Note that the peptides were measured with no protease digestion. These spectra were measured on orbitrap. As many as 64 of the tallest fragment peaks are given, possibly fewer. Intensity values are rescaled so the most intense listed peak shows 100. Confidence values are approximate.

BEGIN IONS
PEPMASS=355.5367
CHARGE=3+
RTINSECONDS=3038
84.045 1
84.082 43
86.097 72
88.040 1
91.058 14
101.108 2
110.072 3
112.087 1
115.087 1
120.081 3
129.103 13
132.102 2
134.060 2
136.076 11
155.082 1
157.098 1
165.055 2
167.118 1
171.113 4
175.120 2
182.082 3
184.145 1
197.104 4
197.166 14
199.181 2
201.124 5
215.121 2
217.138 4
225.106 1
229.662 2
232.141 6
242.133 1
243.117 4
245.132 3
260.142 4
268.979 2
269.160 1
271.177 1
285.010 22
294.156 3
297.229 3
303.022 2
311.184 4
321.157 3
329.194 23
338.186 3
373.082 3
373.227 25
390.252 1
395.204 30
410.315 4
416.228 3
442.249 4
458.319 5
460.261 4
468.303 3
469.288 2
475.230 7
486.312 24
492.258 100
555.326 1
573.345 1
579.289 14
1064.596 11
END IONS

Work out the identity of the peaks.
84.082: imm(K-NH3), 86.097: imm(L/I), 101.108: a1, 112.087: imm(R-NH3), 136.076: imm(Y), 155.082: int(PG), 182.082: y1, 201.124: int(IS), 217.138: int(MI-CO), 242.133: b2-H2O, 243.117: b2-NH3, 245.132: int(MI), 260.142: b2, 311.184: int(PGR), 321.157: y2-NH3, 338.186: y2, 373.227: b3, 395.204: y3, 458.319: a4, 468.303: b4-H2O, 469.288: b4-NH3, 475.230: y4-NH3, 486.312: b4, 492.258: y4, 573.345: b5, 579.289: y5, 1064.596: precursor

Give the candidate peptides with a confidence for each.
KMIISPGRY
Confidence: very high, 99%